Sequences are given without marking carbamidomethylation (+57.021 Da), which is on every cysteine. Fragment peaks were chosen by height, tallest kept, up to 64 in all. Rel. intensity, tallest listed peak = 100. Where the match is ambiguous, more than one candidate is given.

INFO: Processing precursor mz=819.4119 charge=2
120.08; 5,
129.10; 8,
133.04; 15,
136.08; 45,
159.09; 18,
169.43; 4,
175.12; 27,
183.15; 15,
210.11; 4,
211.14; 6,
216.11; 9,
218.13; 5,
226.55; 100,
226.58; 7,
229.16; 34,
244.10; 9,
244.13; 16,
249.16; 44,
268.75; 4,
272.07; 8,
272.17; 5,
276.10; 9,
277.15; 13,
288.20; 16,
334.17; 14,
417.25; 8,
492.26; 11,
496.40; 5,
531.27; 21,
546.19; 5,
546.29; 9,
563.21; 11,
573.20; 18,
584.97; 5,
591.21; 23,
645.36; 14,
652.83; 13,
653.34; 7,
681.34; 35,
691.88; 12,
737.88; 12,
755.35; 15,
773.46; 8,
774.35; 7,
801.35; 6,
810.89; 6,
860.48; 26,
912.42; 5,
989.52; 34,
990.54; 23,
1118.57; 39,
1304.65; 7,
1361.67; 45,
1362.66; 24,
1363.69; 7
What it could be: {"YLGWEESKVEELR": "99%"}
Modified residues: none | Elemental formula: C74H112N18O24 | Error: -0.3 ppm | Matched intensity: 48% | Bonds covered: 12 of 12 | Species: Fervidobacterium changbaicum
Peak assignments: 175.12 y_1, 288.20 y_2, 417.25 y_3, 546.29 y_4, 645.36 y_5, 773.46 y_6, 860.48 y_7, 989.52 y_8, 1118.57 y_9, 1304.65 y_10, 652.83 y_10^2, 1361.67 y_11, 681.34 y_11^2, 737.88 y_12^2, 277.15 b_2, 334.17 b_3, 249.16 a_2, 810.89 precursor-17^2, 136.08 Imm-Y, 159.09 Imm-W

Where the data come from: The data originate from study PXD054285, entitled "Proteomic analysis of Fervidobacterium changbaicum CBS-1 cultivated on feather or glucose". The sample was obtained from Fervidobacterium changbaicum. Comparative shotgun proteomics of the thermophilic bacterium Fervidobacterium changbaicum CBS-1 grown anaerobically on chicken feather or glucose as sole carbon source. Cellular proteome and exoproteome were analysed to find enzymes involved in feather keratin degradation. Sample details: strain: CBS-1; genome: CP026721. The peptides come from proteins digested with trypsin. Mass spectrometer: Orbitrap Exploris 480.